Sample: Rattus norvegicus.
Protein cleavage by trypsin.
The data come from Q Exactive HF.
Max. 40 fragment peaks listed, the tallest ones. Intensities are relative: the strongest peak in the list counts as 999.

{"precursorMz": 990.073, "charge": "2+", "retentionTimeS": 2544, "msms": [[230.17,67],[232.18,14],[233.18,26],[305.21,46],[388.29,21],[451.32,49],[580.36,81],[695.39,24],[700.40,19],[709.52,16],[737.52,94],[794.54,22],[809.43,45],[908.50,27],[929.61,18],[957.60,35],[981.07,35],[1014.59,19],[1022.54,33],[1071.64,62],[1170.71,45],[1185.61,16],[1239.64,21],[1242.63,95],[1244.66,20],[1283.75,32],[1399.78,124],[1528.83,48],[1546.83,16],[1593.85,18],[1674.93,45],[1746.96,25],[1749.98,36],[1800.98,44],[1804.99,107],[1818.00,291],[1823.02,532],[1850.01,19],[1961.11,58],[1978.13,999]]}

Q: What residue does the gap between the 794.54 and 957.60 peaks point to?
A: Between the peaks lies a gap of 163.06, matching tyrosine (Y), for which the residue mass is 163.06.

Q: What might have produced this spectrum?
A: (tmtpro)-K(tmtpro)GYNVNDEK(tmtpro) 99%

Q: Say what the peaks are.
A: 305.21 (tag ion), 451.32 (y(1)), 580.36 (y(2)), 695.39 (y(3)), 700.40 (b(7)^2+), 709.52 (a(1)), 737.52 (b(1)), 794.54 (b(2)), 809.43 (y(4)), 908.50 (y(5)), 929.61 (a(3)), 957.60 (b(3)), 981.07 (p-H2O^2+), 1022.54 (y(6)), 1071.64 (b(4)), 1170.71 (b(5)), 1185.61 (y(7)), 1242.63 (y(8)), 1399.78 (b(7)), 1528.83 (b(8))

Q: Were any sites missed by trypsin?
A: Missed sites: 1, after K1.

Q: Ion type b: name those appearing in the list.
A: b1, b2, b3, b4, b5, b7 and b8.

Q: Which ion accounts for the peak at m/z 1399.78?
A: The signal at m/z 1399.78 is annotated b(7): the first 7 residues (KGYNVND), charge 1+.